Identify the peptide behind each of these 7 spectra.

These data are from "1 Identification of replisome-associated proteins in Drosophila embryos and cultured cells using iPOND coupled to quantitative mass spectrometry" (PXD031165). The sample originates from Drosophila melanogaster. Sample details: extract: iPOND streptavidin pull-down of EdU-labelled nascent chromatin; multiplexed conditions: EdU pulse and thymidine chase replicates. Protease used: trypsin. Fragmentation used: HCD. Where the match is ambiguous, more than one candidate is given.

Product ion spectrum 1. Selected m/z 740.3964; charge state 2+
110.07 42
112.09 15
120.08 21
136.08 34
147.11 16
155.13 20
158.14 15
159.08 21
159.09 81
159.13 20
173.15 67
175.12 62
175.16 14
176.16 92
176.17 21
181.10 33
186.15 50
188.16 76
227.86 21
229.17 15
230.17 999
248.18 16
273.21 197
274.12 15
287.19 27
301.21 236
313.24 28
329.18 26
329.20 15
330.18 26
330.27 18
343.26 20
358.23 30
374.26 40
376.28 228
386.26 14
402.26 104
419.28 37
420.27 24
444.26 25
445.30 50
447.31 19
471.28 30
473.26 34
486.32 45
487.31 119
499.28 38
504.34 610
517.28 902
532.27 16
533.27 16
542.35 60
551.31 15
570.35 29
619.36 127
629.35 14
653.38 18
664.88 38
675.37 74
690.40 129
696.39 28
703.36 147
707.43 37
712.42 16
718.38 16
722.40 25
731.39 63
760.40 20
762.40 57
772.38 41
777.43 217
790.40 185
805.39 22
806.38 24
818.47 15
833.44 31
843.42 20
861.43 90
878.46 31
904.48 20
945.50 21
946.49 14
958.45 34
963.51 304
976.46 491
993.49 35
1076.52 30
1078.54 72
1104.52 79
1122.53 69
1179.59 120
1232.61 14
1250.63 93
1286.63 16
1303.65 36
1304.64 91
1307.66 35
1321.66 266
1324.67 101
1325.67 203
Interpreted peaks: int. SA = 159.08; imm(W) = 159.09; tag ion = 230.17; a(1) = 273.21; int. WS = 274.12; b(1) = 301.21; a(2) = 374.26; y(1) = 376.28; b(2) = 402.26; y(6)-18^2 = 473.26; y(2)-18 = 486.32; y(2)-17 = 487.31; b(3)-18 = 499.28; y(2) = 504.34; b(3) = 517.28; y(3) = 619.36; a(4) = 675.37; y(4) = 690.40; b(4) = 703.36; prec-18^2 = 731.39; y(5)-17 = 760.40; a(5) = 762.40; b(5)-18 = 772.38; y(5) = 777.43; b(5) = 790.40; a(6) = 833.44; b(6)-18 = 843.42; b(6) = 861.43; y(6)-18 = 945.50; y(6)-17 = 946.49; b(7)-18 = 958.45; y(6) = 963.51; b(7) = 976.46; a(8) = 1076.52; y(7) = 1078.54; b(8) = 1104.52; y(8) = 1179.59
ID: [+229.1629]-ATDWSADQK[+229.1629]
Assignment confidence: firm, 99%
Order taken from the database: none

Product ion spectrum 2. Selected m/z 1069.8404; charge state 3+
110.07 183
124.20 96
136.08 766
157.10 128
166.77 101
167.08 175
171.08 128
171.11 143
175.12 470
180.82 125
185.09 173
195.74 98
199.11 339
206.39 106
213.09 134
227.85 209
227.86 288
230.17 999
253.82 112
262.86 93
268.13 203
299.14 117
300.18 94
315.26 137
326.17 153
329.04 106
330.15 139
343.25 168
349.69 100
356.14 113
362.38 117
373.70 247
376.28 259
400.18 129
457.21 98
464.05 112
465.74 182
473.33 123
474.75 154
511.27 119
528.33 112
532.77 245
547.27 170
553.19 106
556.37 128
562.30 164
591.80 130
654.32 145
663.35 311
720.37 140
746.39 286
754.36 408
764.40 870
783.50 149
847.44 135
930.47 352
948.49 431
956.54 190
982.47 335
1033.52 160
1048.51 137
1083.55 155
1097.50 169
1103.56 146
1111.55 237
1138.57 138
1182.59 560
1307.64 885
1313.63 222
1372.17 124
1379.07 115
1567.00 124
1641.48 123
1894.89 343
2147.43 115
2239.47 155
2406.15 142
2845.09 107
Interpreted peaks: imm(H) = 110.07; imm(Y) = 136.08; int. PS-28 = 157.10; int. PS-18 = 167.08; int. TP-28 = 171.11; y(1) = 175.12; int. PS = 185.09; int. TP = 199.11; tag ion = 230.17; int. PLD = 326.17; int. PTSN = 400.18; y(4) = 511.27; b(4) = 562.30; y(11)^2 = 654.32; b(5) = 663.35; b(6)-18 = 746.39; y(6) = 754.36; b(6) = 764.40; b(8)-18 = 930.47; b(8) = 948.49; y(8) = 982.47; a(9) = 1083.55; y(9) = 1097.50; b(9) = 1111.55; b(10) = 1182.59; y(11) = 1307.64; b(11) = 1313.63; y(17) = 1894.89
ID: [+229.1629]-ASSSTTPSYAMPTSNSTPLDLDNEAHQR
Assignment confidence: good, 90%
Order taken from the database: A1-S4, P7-S8, P12-T17, P18-L19, L21-D22, N23-E24, A25-Q27

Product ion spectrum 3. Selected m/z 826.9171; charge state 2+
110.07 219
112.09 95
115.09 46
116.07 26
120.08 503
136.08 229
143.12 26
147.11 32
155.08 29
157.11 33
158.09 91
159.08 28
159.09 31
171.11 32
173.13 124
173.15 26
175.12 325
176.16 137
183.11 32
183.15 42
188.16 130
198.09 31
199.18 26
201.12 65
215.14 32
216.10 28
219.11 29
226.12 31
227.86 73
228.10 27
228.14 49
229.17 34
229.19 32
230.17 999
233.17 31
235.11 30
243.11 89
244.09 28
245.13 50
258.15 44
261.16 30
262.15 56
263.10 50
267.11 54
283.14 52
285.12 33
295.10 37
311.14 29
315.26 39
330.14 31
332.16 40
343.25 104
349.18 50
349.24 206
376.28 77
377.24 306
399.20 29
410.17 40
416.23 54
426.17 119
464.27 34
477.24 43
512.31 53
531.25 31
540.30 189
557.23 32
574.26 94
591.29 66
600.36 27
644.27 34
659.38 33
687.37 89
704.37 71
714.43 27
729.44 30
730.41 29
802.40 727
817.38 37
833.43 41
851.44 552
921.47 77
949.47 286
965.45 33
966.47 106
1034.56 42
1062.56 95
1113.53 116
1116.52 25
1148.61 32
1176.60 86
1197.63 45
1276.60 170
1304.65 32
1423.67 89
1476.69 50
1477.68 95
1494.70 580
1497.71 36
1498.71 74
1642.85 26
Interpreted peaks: imm(R-17) = 112.09; imm(F) = 120.08; imm(Y) = 136.08; y(1)-18 = 157.11; y(1)-17 = 158.09; y(1) = 175.12; int. QS-18 = 198.09; int. QS = 216.10; int. LN = 228.14; tag ion = 230.17; int. FL-28 = 233.17; int. FD-28 = 235.11; int. NQ = 243.11; y(2)-17 = 245.13; int. FL = 261.16; y(2) = 262.15; int. FD = 263.10; int. YF-28 = 283.14; int. YF = 311.14; int. NQS = 330.14; y(3)-17 = 332.16; y(3) = 349.18; a(1) = 349.24; b(1) = 377.24; int. FDF = 410.17; int. YFD = 426.17; y(4) = 477.24; a(2) = 512.31; b(2) = 540.30; y(5)-17 = 574.26; y(5) = 591.29; a(3) = 659.38; b(3) = 687.37; y(6) = 704.37; b(4) = 802.40; y(7)-18 = 833.43; y(7) = 851.44; a(5) = 921.47; b(5) = 949.47; y(8) = 966.47; a(6) = 1034.56; b(6) = 1062.56; y(9) = 1113.53; a(7) = 1148.61; b(7) = 1176.60; y(10) = 1276.60; b(8) = 1304.65
ID: [+229.1629]-FYFDFLNQSSR
Assignment confidence: firm, 99%
Organism: Drosophila melanogaster | Order taken from the database: none

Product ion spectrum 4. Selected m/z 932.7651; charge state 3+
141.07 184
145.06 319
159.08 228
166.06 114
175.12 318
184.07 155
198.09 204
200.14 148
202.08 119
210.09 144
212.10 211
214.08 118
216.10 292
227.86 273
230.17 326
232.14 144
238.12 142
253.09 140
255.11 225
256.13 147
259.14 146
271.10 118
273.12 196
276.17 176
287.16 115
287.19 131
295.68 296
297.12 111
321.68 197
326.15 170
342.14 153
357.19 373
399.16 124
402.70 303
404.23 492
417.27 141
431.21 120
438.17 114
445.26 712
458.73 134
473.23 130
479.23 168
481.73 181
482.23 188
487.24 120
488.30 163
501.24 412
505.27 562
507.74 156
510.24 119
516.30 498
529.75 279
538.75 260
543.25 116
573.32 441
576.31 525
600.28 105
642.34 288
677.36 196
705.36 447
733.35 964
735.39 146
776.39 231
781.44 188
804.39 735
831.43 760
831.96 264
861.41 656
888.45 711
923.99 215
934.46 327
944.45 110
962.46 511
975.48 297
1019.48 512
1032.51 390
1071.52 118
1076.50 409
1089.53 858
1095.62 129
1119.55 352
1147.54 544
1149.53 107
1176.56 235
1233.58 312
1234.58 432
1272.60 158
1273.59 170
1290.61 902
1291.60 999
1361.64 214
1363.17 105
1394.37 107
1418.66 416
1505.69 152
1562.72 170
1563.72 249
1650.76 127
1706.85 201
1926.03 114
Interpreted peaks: int. SA-18 = 141.07; int. SG = 145.06; int. SA = 159.08; y(1) = 175.12; int. GSG-18 = 184.07; int. GTG-18 = 198.09; int. GSG = 202.08; int. GPG = 212.10; int. GTG = 216.10; tag ion = 230.17; int. PGT-18 = 238.12; int. PGT = 256.13; y(2)-17 = 259.14; int. GTGG = 273.12; y(2) = 276.17; b(1) = 287.19; y(4) = 404.23; a(3) = 417.27; b(3) = 445.26; a(4) = 488.30; y(5) = 505.27; b(4) = 516.30; b(5) = 573.32; y(6) = 576.31; y(7) = 677.36; a(6) = 705.36; b(6) = 733.35; a(7) = 776.39; b(7) = 804.39; y(9) = 831.43; b(8) = 861.41; y(10) = 888.45; a(9) = 934.46; b(9)-18 = 944.45; b(9) = 962.46; y(11) = 975.48; b(10) = 1019.48; y(12) = 1032.51; y(13)-18 = 1071.52; b(11) = 1076.50; y(13) = 1089.53; a(12) = 1119.55; b(12) = 1147.54; y(14) = 1176.56; y(15) = 1233.58; b(13) = 1234.58; y(16)-18 = 1272.60; b(14)-18 = 1273.59; y(16) = 1290.61; y(16) 13C = 1291.60; y(17) = 1361.64; y(18) = 1418.66; y(19) = 1505.69; y(20) = 1562.72; y(20) 13C = 1563.72
ID: [+229.1629]-GSAAGC[+57.0215]AGTGGASGSGAGGSGGSGPGTATGATR
Assignment confidence: firm, 99%
Organism: Drosophila melanogaster | Order taken from the database: S2-A3, P25-G26, G30-A31

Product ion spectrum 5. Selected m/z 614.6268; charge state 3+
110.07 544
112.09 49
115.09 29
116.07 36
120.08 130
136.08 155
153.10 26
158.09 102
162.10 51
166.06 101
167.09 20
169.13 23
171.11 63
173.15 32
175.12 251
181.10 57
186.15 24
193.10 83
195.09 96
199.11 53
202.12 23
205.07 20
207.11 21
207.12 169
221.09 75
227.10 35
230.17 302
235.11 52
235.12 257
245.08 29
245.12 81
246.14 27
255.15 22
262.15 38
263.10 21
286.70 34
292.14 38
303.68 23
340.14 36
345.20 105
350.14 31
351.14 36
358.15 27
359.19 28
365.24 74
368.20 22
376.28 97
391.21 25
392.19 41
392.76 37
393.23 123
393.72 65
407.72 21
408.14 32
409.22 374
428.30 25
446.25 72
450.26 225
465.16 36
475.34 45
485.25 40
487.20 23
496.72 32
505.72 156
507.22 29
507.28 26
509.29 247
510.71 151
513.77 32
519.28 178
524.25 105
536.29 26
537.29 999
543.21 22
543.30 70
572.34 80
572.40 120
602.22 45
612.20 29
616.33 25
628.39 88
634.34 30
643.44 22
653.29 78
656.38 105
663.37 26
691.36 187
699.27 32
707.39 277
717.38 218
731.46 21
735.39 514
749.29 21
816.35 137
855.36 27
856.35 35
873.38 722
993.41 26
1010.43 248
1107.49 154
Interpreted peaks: imm(H) = 110.07; imm(R-17) = 112.09; imm(F) = 120.08; imm(Y) = 136.08; y(1)-17 = 158.09; int. HG-28 = 167.09; int. PT-28 = 171.11; y(1) = 175.12; int. PT-18 = 181.10; int. GY-28 = 193.10; int. HG = 195.09; int. PT = 199.11; int. FS-28 = 207.11; int. PH-28 = 207.12; int. GY = 221.09; tag ion = 230.17; int. FS = 235.11; int. PH = 235.12; int. ED = 245.08; y(2)-17 = 245.12; y(2) = 262.15; int. DF = 263.10; int. PHG = 292.14; int. GYE = 350.14; int. HGY = 358.15; a(1) = 365.24; y(3)-18 = 391.21; y(3)-17 = 392.19; b(1) = 393.23; int. YED = 408.14; y(3) = 409.22; b(2) = 450.26; int. GYED = 465.16; b(7)^2 = 485.25; int. HGYE = 487.20; y(8)-18^2 = 496.72; y(8)^2 = 505.72; y(4)-17 = 507.22; a(3) = 509.29; b(8)^2 = 513.77; b(3)-18 = 519.28; y(4) = 524.25; b(3) = 537.29; b(4)-18 = 616.33; b(4) = 634.34; y(5) = 653.29; int. PHGYED = 699.27; a(5) = 707.39; b(5)-18 = 717.38; b(5) = 735.39; y(6) = 816.35; y(7)-18 = 855.36; y(7)-17 = 856.35; y(7) = 873.38; y(8)-17 = 993.41; y(8) = 1010.43; y(9) = 1107.49
ID: [+229.1629]-YGSPTPHGYEDFSR
Assignment confidence: firm, 99%
Organism: Drosophila melanogaster | Order taken from the database: none

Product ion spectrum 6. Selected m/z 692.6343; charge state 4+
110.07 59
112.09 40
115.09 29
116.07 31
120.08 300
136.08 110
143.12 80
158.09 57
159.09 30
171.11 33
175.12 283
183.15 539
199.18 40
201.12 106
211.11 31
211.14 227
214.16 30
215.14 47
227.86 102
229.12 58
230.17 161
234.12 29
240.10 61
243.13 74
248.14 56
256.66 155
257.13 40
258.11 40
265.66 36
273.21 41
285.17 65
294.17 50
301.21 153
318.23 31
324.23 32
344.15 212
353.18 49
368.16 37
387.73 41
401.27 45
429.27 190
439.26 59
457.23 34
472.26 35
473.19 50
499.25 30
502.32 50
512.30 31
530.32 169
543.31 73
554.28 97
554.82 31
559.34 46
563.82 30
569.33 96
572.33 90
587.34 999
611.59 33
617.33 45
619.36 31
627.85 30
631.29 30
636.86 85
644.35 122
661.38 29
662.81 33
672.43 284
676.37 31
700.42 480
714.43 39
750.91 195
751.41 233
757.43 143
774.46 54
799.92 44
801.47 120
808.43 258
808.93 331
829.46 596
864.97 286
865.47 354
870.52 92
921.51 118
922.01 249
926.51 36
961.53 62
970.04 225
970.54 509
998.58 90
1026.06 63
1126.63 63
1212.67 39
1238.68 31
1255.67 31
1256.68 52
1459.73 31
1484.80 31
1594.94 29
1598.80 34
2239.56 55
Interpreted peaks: imm(R-17) = 112.09; int. GL-28 = 143.12; y(1)-17 = 158.09; int. GL = 171.11; y(1) = 175.12; int. PL-28 = 183.15; int. LD-28 = 201.12; int. PL = 211.14; int. LT = 215.14; int. LD = 229.12; tag ion = 230.17; int. EQ-18 = 240.10; int. LE = 243.13; int. QQ = 257.13; int. EQ = 258.11; a(1) = 273.21; b(1) = 301.21; int. PLL = 324.23; int. LDD = 344.15; y(7)^2 = 387.73; a(2) = 401.27; b(2) = 429.27; int. PLLD = 439.26; int. LLDD = 457.23; y(4)-17 = 472.26; int. DDIE = 473.19; int. IEQQ = 499.25; a(3) = 502.32; b(3)-18 = 512.30; b(3) = 530.32; y(5)-17 = 543.31; int. PLLDD = 554.28; a(4) = 559.34; y(10)-17^2 = 563.82; b(4)-18 = 569.33; y(10)^2 = 572.33; b(4) = 587.34; y(11)-18^2 = 627.85; y(11)^2 = 636.86; y(6)-17 = 644.35; y(6) = 661.38; a(5) = 672.43; b(5) = 700.42; y(13)^2 = 750.91; y(13)^2 13C = 751.41; y(7)-17 = 757.43; y(7) = 774.46; y(14)-17^2 = 799.92; a(6) = 801.47; y(14)^2 = 808.43; y(14)^2 13C = 808.93; b(6) = 829.46; y(15)^2 = 864.97; y(15)^2 13C = 865.47; y(8)-17 = 870.52; y(16)^2 = 921.51; y(16)^2 13C = 922.01; b(7) = 926.51; y(17)-17^2 = 961.53; y(17)^2 = 970.04; y(17)^2 13C = 970.54; y(9)-17 = 998.58; y(10)-17 = 1126.63; y(11)-17 = 1255.67; y(14)-17 = 1598.80
ID: [+229.1629]-AQTGLEPLLDDIEQQILTATGRR
Assignment confidence: firm, 99%
Order taken from the database: D11-I12, Q14-I16, T18-R22

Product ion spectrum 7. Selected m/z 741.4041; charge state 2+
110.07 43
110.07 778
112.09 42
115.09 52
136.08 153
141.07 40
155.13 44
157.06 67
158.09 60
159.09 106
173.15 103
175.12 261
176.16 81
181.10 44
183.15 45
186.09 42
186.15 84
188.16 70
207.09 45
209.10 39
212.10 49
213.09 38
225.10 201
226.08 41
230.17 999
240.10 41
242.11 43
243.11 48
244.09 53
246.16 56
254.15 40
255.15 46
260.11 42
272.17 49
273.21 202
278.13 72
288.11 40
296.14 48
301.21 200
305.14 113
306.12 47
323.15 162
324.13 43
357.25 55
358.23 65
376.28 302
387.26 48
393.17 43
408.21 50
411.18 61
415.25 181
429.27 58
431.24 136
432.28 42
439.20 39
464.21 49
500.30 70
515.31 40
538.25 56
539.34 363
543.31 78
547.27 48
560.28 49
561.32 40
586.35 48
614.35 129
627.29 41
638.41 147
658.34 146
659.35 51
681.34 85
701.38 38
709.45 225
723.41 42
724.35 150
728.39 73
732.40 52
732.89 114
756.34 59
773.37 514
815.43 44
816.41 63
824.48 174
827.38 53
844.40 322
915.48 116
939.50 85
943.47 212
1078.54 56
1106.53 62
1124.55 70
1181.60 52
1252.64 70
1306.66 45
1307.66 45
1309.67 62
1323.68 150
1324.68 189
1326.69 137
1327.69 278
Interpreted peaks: imm(Y) = 136.08; tag ion = 230.17; a(1) = 273.21; b(1) = 301.21; y(1) = 376.28; a(2) = 387.26; b(2) = 415.25; a(3) = 515.31; y(2) = 539.34; b(3) = 543.31; y(3) = 638.41; b(4) = 658.34; y(4) = 709.45; prec-18^2 = 732.40; prec-17^2 = 732.89; b(5)-17 = 756.34; b(5) = 773.37; a(6) = 816.41; y(5) = 824.48; b(6)-17 = 827.38; b(6) = 844.40; a(7) = 915.48; y(6) = 939.50; b(7) = 943.47; a(8) = 1078.54; b(8) = 1106.53; y(8) = 1181.60
ID: [+229.1629]-ANQDDAVYK[+229.1629]
Assignment confidence: firm, 99%
Order taken from the database: none